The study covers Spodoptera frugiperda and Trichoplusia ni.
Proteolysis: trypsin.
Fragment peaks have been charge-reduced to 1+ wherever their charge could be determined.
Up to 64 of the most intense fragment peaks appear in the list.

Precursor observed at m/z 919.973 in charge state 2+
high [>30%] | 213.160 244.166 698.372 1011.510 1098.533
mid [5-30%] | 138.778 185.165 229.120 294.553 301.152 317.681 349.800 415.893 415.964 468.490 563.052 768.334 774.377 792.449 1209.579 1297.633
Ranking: {"VLVETAQSPSEPEVEPK": 0.90}
Chemical formula: C80H131N19O30
Theoretical neutral mass: 1837.9309 Da
Bond coverage: 6 of 16
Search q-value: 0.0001
Protein's organism: Trichoplusia ni
Assignments:
mz,ion
1011.510,y9+
213.160,b2+
1098.533,y10+
698.372,y6+
244.166,y2+
185.165,a2+
1297.633,y12+
229.120,int. VE
301.152,int. TAQ